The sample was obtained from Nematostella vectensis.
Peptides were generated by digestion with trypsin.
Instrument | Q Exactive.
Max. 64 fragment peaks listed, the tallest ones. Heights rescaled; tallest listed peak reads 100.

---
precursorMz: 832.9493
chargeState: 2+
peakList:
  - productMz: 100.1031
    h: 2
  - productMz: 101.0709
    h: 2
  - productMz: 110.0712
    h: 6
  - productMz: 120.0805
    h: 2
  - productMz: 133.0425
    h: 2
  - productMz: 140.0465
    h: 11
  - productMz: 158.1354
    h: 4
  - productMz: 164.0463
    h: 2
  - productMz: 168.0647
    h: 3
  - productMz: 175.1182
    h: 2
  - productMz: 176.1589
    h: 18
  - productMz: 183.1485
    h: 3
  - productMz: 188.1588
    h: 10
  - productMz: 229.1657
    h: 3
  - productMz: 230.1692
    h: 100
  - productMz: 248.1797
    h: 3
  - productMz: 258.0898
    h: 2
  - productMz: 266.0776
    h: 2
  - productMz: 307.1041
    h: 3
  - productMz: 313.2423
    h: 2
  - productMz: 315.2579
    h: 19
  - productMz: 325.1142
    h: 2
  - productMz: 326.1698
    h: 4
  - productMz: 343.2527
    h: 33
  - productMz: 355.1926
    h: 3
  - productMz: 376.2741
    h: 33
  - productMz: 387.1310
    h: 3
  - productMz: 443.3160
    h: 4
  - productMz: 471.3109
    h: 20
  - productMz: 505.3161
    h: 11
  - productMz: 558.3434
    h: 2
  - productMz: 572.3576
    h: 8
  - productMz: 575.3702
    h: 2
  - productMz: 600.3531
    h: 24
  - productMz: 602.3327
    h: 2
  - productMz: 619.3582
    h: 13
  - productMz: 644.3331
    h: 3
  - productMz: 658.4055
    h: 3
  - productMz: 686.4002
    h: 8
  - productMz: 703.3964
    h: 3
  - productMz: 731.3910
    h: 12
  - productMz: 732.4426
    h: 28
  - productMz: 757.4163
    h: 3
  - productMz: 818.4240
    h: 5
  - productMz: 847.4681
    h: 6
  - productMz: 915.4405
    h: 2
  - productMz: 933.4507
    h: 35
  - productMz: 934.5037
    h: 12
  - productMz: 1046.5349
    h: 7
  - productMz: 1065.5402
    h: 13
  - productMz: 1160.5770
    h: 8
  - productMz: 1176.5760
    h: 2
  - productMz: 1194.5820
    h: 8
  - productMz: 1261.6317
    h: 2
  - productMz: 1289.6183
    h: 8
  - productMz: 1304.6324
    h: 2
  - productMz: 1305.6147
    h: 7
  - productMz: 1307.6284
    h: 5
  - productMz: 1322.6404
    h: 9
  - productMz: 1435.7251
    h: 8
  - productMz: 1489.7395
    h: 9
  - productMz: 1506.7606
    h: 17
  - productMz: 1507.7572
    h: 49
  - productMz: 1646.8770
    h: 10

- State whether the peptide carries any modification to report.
  Yes, it has a TMT 6/10/11-plex tag on the N-terminus and a TMT 6/10/11-plex tag on K10.

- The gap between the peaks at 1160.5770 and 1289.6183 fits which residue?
  The step is 129.0413; glutamate (E) has residue mass 129.0426 and matches it.

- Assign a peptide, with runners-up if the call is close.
  [+229.1629]-LQEMSDLNEK[+229.1629] (very high)

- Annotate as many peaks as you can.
  m/z 376.2741: y1
m/z 505.3161: y2
m/z 619.3582: y3
m/z 732.4426: y4
m/z 847.4681: y5
m/z 934.5037: y6
m/z 1065.5402: y7
m/z 1194.5820: y8
m/z 1322.6404: y9
m/z 343.2527: b1
m/z 471.3109: b2
m/z 600.3531: b3
m/z 731.3910: b4
m/z 818.4240: b5
m/z 933.4507: b6
m/z 1046.5349: b7
m/z 1160.5770: b8
m/z 1289.6183: b9
m/z 602.3327: y3-17
m/z 1176.5760: y8-18
m/z 1304.6324: y9-18
m/z 1305.6147: y9-17
m/z 915.4405: b6-18
m/z 315.2579: a1
m/z 443.3160: a2
m/z 572.3576: a3
m/z 703.3964: a4
m/z 1261.6317: a9
m/z 101.0709: imm(Q)
m/z 230.1692: whole tag

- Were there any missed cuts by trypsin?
  Zero.